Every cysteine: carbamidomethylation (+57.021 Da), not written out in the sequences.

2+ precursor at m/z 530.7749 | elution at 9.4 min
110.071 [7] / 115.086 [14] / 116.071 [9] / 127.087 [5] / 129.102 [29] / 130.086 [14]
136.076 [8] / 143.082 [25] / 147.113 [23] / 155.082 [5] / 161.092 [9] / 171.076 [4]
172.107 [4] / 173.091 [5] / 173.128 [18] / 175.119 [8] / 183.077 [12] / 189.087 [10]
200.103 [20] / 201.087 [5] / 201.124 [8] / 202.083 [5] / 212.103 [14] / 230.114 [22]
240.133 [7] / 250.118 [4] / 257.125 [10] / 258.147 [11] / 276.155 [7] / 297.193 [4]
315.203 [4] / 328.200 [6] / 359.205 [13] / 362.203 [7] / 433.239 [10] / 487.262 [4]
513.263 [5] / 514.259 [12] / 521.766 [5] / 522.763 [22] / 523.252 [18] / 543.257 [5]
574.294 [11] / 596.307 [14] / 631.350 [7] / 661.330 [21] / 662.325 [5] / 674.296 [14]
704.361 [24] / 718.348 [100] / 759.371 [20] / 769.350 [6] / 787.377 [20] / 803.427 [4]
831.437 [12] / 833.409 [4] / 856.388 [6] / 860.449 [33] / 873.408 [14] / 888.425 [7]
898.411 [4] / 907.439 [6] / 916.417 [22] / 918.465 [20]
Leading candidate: AASLGSSQPSR, very high, 99%
PTMs: none | Monoisotopic mass: 1059.5309 Da | Matched intensity: 35% | Protein match: Calpastatin (Cast, P51125) | Position in protein: 49-59 | Residues whose order the peaks leave open: P9-S10
Fragment assignments: 175.119 -> y_1 | 359.205 -> y_3 | 487.262 -> y_4 | 661.330 -> y_6 | 718.348 -> y_7 | 831.437 -> y_8 | 918.465 -> y_9 | 143.082 -> b_2 | 230.114 -> b_3 | 574.294 -> b_7 | 212.103 -> b_3-H2O | 115.086 -> a_2 | 521.766 -> precursor-H2O++ | 240.133 -> int. SLG-H2O | 258.147 -> int. SLG

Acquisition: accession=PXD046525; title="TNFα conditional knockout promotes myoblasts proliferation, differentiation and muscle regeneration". The material is from Mus musculus. The study asks how loss of TNFα in muscle affects myoblast differentiation and which proteins in the TNFα pathway change. Primary myoblasts from floxed control and TNFα conditional knockout mice were differentiated for 2 days, and their nuclear and cytoplasmic proteins were profiled separately. Recorded for this sample: material: primary myoblasts; genotype: floxed control (Tnf flox); time: 2 days differentiation; extract: cytoplasmic protein fraction. Proteolysis was carried out with trypsin. Spectra from Orbitrap Exploris 480, fragmentation method HCD.